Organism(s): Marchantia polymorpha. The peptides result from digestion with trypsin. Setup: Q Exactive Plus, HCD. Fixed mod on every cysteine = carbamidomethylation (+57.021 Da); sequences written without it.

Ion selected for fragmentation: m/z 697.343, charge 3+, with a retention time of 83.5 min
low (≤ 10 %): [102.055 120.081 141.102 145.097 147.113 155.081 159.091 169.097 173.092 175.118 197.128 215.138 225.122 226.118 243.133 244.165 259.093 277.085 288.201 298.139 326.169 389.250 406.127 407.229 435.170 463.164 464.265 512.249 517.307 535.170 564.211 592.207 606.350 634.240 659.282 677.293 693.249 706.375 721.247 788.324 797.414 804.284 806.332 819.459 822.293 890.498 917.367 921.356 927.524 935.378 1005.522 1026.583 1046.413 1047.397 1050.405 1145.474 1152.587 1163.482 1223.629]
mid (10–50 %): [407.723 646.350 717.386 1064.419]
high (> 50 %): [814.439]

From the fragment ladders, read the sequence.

Since the precursor at m/z 697.343 has charge 3+, its neutral mass is 2089.007 Da.

y series read C-terminus first; origin at water plus a proton (19.018):
y1 175.118: +156.100 = R
y2 288.201: +113.083 = L/I
y3 389.250: +101.049 = T
y4 517.307: +128.057 = Q
y5 646.350: +129.043 = E
y6 717.386: +71.036 = A
y7 814.439: +97.053 = P
y8 927.524: +113.085 = L/I
y9 1026.583: +99.059 = V
The last y ion falls 1063.43 short of MH+, which corresponds to unidentified residues

Here is the b series, read from the N-terminus and starting from a proton (1.007):
b2 243.133: +242.126 = possibly E + L/I, or K + N
b(n) 677.293: +434.160 = unidentified residues
b(n) 806.332: +129.039 = E
b(n) 935.378: +129.046 = E
b(n) 1064.419: +129.041 = E
b(n) 1163.482: +99.063 = V

What the steps support is [242.126 Da][434.160 Da]EEEVLPAEQTLR; they leave the rest open. L stands for leucine or isoleucine, which have the same mass.

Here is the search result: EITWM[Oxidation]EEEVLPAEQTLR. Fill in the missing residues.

242.126 = EI (calculated 242.127)
434.160 = TWM[Oxidation] (calculated 434.162)
The peptide's calculated mass is 2089.004 Da.

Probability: 99%
Identified fragments: 102.055 a1+ | 141.102 int(PA-CO) | 159.091 imm(W) | 169.097 int(PA) | 175.118 y1+ | 215.138 a2+ | 225.122 b2-H2O+ | 243.133 b2+ | 259.093 int(EE) | 277.085 int(M[Oxidation]E) | 288.201 y2+ | 298.139 int(PAE) | 326.169 b3-H2O+ | 389.250 y3+ | 406.127 int(M[Oxidation]EE) | 407.723 y7++ | 435.170 int(TWM[Oxidation]) | 463.164 int(WM[Oxidation]E) | 464.265 y8++ | 512.249 b4-H2O+ | 517.307 y4+ | 535.170 int(M[Oxidation]EEE) | 564.211 int(TWM[Oxidation]E) | 592.207 int(WM[Oxidation]EE) | 646.350 y5+ | 659.282 b5-H2O+ | 677.293 b5+ | 717.386 y6+ | 788.324 b6-H2O+ | 797.414 y7-NH3+ | 806.332 b6+ | 814.439 y7+ | 917.367 b7-H2O+ | 927.524 y8+ | 935.378 b7+ | 1026.583 y9+ | 1046.413 b8-H2O+ | 1064.419 b8+ | 1145.474 b9-H2O+ | 1163.482 b9+